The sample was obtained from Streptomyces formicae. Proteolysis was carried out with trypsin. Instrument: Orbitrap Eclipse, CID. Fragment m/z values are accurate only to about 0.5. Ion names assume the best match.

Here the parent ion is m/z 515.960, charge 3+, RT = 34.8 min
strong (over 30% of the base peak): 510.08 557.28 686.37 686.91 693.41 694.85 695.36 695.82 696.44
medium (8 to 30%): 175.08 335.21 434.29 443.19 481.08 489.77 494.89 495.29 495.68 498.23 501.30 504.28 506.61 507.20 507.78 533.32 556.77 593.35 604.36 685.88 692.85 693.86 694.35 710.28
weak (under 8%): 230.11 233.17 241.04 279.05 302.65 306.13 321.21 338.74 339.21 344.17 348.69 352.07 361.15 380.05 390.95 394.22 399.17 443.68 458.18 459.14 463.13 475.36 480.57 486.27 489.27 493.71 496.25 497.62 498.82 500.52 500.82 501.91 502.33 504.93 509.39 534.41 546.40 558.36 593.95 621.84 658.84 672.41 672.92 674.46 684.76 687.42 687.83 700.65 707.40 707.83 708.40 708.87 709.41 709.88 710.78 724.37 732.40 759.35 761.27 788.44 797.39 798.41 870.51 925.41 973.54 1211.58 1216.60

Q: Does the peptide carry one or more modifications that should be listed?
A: Yes. Modification list: a TMTpro tag on the N-terminus.

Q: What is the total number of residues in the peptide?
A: 11 residues long.

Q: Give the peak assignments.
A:
y1 175.08
y5++ 279.05
y3-NH3 344.17
y3 361.15
b1 434.29
y4-NH3 443.19
b6++ 495.29
y9-H2O++ 498.23
y9++ 507.20
p-H2O+++ 510.08
b2 533.32
b2 iso1 534.41
y10++ 556.77
y5 557.28
y5 iso1 558.36
b8++ 593.35
b3 604.36
b9++ 621.84
b10++ 686.37
b4 732.40

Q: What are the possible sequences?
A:
- (tmtpro)-EVAQTRPVGER 99%

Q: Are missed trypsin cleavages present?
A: Count: 0.

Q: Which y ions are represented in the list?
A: y1, y3, y5, y9 and y10.

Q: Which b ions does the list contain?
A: b1, b2, b3, b4, b6, b8, b9 and b10.